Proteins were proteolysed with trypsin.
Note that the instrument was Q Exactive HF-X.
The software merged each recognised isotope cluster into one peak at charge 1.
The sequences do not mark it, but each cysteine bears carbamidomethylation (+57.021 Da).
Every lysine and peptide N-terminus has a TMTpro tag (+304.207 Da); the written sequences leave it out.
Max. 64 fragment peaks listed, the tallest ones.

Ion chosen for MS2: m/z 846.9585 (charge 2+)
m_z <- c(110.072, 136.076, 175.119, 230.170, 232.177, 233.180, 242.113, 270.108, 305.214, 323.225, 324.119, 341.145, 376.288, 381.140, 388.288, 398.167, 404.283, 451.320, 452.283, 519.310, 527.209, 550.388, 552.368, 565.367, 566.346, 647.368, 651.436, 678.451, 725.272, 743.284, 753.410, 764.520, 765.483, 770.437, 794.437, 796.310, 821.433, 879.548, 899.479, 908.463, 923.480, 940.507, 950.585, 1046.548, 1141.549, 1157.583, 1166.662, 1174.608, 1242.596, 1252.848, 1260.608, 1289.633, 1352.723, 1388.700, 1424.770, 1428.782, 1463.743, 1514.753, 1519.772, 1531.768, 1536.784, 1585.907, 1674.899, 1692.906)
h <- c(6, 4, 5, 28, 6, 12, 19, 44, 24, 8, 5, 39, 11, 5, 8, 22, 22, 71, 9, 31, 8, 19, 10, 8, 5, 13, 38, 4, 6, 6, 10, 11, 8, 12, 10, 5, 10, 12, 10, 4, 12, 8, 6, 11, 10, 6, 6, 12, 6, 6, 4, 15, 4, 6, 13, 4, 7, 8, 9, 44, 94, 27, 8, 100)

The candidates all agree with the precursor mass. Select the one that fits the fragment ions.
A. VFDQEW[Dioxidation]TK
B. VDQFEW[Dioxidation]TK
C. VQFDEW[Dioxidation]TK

VDQFEW[Dioxidation]TK, labeled B. b and y ion matches: 10 for A, 14 for B and 10 for C.

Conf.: high, 90%
What each peak is:
305.21,cleaved tag
376.29,a(1)
404.28,b(1)
451.32,y(1)
519.31,b(2)
552.37,y(2)
647.37,b(3)
753.41,y(3)-NH3
770.44,y(3)
794.44,b(4)
899.48,y(4)
923.48,b(5)
1046.55,y(5)
1141.55,b(6)
1157.58,y(6)-NH3
1174.61,y(6)
1242.60,b(7)
1289.63,y(7)
1692.91,parent